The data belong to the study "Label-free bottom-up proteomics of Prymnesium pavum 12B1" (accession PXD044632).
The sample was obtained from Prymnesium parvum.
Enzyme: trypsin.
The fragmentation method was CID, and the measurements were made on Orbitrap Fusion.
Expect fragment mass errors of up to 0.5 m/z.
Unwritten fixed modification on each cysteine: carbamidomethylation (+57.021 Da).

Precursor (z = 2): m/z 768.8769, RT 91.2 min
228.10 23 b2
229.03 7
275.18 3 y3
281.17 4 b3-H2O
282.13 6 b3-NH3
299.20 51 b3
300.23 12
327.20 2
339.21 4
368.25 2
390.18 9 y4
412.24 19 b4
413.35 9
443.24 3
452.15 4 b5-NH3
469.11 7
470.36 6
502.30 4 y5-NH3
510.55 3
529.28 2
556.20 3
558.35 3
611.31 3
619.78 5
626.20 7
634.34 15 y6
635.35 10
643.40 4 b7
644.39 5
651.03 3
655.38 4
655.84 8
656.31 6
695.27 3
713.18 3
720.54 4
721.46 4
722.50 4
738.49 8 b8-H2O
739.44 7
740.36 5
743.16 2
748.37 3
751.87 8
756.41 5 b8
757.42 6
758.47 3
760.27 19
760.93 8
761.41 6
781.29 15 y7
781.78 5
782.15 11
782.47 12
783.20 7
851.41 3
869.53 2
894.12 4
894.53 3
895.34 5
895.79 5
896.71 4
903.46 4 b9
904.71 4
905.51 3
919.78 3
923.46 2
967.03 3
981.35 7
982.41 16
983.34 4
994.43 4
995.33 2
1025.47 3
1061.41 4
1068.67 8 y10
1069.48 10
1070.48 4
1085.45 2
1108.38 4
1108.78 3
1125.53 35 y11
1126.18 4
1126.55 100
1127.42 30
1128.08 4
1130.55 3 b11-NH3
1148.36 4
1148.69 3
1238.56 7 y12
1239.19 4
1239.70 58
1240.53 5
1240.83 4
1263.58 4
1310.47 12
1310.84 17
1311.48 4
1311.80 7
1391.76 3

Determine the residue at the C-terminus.
The residue is lysine (K).

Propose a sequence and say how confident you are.
NLAIGSSLFDEDGAK
Confidence: 0.99

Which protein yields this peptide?
Phosphoglycerate kinase (AB1Y20_015805, A0AB34K1V0), residues 252 to 266.